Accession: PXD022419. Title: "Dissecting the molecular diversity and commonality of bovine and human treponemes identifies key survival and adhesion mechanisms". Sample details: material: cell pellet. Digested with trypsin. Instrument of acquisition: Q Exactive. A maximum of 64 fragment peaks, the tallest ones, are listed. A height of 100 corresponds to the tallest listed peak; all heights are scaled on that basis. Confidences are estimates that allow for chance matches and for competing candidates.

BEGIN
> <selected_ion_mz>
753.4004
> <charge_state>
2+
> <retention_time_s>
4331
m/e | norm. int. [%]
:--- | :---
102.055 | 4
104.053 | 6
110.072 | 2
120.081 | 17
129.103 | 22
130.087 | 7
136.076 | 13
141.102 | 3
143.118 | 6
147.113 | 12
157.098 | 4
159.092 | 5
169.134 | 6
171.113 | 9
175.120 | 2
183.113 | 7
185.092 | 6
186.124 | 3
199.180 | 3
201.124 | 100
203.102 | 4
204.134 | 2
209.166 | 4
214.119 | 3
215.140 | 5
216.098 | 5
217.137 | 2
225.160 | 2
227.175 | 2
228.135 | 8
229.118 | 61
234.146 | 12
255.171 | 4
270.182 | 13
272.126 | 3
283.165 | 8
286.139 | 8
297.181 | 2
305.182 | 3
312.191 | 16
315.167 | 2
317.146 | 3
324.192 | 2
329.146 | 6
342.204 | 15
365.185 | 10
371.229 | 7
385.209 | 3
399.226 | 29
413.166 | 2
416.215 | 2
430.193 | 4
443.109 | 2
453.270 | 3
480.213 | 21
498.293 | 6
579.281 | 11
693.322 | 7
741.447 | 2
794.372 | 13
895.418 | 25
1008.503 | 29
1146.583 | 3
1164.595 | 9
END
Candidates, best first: {"DLLGVLTTNVDMSK": "confident, 99%"}
Elemental formula: C64H112N16O23S
Theoretical neutral mass: 1504.7807 Da
Precursor error: +3.7 ppm
Share of listed intensity explained: 78%
Cleavages seen: 12 of 13
Observed mass: 1504.786 Da
Residues the ladder does not order: D1-L2
Fragment matches:
147.113,y1
234.146,y2
365.185,y3
480.213,y4
579.281,y5
693.322,y6
794.372,y7
895.418,y8
1008.503,y9
1164.595,y11
229.118,b2
342.204,b3
399.226,b4
498.293,b5
129.103,y1-18
130.087,y1-17
1146.583,y11-18
324.192,b3-18
201.124,a2
371.229,a4
143.118,internal LG-28
157.098,internal GV
171.113,internal LG
185.092,internal TT-18
186.124,internal NV-28
199.180,internal LL-28
203.102,internal TT
214.119,internal NV
215.140,internal LT
216.098,internal TN
227.175,internal LL
270.182,internal LGV
315.167,internal TNV
317.146,internal TTN
329.146,internal NVD
416.215,internal TTNV
430.193,internal TNVD
104.053,imm. M